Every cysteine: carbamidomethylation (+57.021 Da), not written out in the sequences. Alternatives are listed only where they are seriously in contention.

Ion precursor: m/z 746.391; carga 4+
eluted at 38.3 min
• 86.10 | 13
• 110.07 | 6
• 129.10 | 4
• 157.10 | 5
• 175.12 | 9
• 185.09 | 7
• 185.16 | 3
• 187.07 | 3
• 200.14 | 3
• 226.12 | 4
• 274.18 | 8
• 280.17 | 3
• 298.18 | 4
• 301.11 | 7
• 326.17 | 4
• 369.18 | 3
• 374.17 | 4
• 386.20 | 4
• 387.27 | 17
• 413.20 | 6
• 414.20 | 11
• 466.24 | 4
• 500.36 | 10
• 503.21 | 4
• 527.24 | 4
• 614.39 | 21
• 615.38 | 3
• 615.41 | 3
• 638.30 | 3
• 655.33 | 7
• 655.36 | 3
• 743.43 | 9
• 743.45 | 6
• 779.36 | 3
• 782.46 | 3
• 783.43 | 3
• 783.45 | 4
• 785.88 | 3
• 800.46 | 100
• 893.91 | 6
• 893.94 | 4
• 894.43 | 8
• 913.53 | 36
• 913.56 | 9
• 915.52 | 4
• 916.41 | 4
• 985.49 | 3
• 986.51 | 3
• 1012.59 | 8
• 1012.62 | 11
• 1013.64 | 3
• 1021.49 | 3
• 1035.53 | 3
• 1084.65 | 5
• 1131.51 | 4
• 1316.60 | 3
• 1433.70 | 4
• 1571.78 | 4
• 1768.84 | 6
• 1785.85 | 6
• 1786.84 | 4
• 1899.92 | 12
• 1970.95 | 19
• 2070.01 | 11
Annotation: 800.46 -> y7 | 913.53 -> y8 | 614.39 -> y5 | 387.27 -> y3 | 414.20 -> internal-IGEN | 1012.62 -> y9 | 500.36 -> y4 | 175.12 -> y1 | 274.18 -> y2 | 301.11 -> internal-GEN | 185.09 -> b2 | 1768.84 -> b15-NH3 | 110.07 -> immonium H | 1785.85 -> b15 | 413.20 -> b4 | 743.45 -> y6 | 157.10 -> a2 | 374.17 -> internal-PFE | 527.24 -> b5 | 298.18 -> b3 | 1433.70 -> b12 | 466.24 -> internal-LHSQ | 187.07 -> internal-GE | 783.43 -> y7-NH3 | 985.49 -> b17++ | 779.36 -> internal-PFEEYL | 785.88 -> b13++ | 782.46 -> y7-H2O | 280.17 -> b3-H2O
Proposed peptide: SPLDNKPFEEYLHSQIAVIGENILVR isolated at M+1
ID confidence: 0.70
Also possible: SPLDNKPFEEYLHSQ[Deamidated]IAVIGENILVR - 0.15
Deamidation and a 13C precursor both add about 1 Da.
From protein: Elongation factor Ts (tsf, P55975)

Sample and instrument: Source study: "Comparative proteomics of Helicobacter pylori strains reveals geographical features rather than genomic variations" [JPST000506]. The sample: organism: Helicobacter pylori. Protease for the digest: trypsin.